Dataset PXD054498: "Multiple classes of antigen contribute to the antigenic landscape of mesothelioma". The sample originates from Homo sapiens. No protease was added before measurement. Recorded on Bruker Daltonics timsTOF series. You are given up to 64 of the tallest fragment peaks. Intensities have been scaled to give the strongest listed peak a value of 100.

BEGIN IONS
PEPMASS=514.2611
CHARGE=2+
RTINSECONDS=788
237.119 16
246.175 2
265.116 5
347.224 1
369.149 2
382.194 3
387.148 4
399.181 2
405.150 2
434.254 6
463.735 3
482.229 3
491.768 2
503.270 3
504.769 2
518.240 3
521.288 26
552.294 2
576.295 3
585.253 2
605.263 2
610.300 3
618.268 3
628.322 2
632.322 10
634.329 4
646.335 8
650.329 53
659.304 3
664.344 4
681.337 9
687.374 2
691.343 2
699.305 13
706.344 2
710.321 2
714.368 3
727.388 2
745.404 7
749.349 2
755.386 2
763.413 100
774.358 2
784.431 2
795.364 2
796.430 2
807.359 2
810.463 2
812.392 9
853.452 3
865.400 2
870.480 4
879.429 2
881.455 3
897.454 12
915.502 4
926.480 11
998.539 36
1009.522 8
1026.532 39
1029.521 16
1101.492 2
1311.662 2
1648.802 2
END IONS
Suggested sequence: TYIESSTKV (confident)
Mods: none | Calculated monoisotopic mass: 1026.5233 Da | Precursor mass error: -15.3 ppm | Share of listed intensity explained: 49% | Backbone bonds with an ion: 7 of 8 | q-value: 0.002 | Source protein: Putative lipid scramblase CLPTM1 (CLPTM1, O96005) | Residues: 462-470 | Stretches of unproven order: K8-V9
Fragment ions:
- a2, 237.119
- y2, 246.175
- b2, 265.116
- y3, 347.224
- y4, 434.254
- y8++, 463.735
- y5-H2O, 503.270
- y5, 521.288
- y6-H2O, 632.322
- y6, 650.329
- y7-H2O, 745.404
- y7, 763.413
- y8, 926.480